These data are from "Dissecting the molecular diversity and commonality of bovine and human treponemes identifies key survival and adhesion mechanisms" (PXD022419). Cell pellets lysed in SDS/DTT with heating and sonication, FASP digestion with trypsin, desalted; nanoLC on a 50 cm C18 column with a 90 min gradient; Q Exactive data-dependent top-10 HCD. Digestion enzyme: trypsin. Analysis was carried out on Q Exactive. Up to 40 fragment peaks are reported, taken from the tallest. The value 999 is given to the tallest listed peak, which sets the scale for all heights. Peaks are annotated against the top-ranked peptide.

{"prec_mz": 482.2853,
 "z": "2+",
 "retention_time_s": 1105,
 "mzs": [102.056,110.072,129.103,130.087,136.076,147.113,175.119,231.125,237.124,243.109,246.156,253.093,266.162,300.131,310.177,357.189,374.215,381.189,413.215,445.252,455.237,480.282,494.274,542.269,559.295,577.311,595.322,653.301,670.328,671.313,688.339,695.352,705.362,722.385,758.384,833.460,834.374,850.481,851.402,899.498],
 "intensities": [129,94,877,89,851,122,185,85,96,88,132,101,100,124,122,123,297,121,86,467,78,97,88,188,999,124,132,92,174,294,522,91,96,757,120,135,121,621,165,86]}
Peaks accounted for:
m/z 129.103: y1-H2O
m/z 130.087: y1-NH3
m/z 136.076: immonium Y
m/z 147.113: y1
m/z 300.131: internal NQG
m/z 310.177: y2
m/z 413.215: internal NQGL
m/z 480.282: y4
m/z 705.362: y6-NH3
m/z 722.385: y6
m/z 833.460: y7-NH3
m/z 850.481: y7
Top hit: IKNQGLYK 0.99
Modified residues: none
Molecular formula: C44H74N12O12
Bonds covered: 5 of 7
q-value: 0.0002
Neutral mass: 962.556 Da
Order not shown by the fragments: N3-Q4, G5-L6
Further peaks fit a co-eluting peptide: KHDITYENAQAR [z=3] - y1 175.119, y2 246.156, b2 266.162, y3 374.215, b3 381.189, y4 445.252, b4 494.274, y5 559.295, b5 595.322, y6 688.339, b6 758.384, y7 851.402